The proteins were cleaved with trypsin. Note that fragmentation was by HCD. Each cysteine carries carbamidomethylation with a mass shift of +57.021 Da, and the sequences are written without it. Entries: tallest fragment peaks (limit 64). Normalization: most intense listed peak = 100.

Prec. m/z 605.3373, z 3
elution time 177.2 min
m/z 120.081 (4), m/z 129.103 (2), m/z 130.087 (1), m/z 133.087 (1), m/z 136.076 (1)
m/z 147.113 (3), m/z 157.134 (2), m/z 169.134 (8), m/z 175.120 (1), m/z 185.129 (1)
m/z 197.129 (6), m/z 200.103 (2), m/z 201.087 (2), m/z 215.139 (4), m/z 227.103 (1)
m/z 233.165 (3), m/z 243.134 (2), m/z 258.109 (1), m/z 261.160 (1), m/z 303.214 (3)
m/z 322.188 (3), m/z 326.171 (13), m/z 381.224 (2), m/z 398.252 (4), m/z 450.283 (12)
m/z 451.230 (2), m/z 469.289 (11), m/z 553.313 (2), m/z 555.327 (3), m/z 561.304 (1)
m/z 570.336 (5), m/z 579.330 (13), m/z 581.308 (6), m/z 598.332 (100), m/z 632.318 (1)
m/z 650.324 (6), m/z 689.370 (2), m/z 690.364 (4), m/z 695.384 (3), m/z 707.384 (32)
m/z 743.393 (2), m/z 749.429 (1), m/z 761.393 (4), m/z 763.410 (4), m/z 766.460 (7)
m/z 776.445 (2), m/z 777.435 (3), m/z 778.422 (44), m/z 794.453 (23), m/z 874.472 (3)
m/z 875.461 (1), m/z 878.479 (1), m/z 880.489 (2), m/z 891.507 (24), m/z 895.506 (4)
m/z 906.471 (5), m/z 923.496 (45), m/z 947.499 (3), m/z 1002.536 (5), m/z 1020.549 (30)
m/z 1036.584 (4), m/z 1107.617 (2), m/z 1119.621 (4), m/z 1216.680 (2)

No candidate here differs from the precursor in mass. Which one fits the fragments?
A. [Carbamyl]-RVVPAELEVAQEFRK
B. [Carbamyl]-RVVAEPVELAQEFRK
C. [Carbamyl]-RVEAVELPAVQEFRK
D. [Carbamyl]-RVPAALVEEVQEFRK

Candidate B. Looking at matched b and y ions, we get 11 for A, 18 for B, 8 for C and 6 for D.

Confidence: high
Peak assignments: 120.08 = imm F, 129.10 = y1-H2O, 130.09 = y1-NH3, 147.11 = y1, 157.13 = internal LA-CO, 169.13 = internal PV-CO, 185.13 = internal LA, 197.13 = internal PV, 200.10 = internal AQ, 201.09 = internal AE, 215.14 = internal EL-CO, 227.10 = internal EP, 243.13 = internal EL, 258.11 = internal QE, 303.21 = y2, 326.17 = internal EPV, 381.22 = b3-NH3, 398.25 = b3, 450.28 = y3, 469.29 = b4, 570.34 = a5, 579.33 = y4, 581.31 = b5-NH3, 598.33 = b5, 689.37 = y5-H2O, 690.36 = y5-NH3, 695.38 = b6, 707.38 = y5, 761.39 = y6-NH3, 766.46 = a7, 776.45 = b7-H2O, 778.42 = y6, 794.45 = b7, 874.47 = y7-NH3, 891.51 = y7, 895.51 = a8, 906.47 = b8-NH3, 923.50 = b8, 1002.54 = y8-H2O, 1020.55 = y8, 1036.58 = b9, 1107.62 = b10, 1119.62 = y9, 1216.68 = y10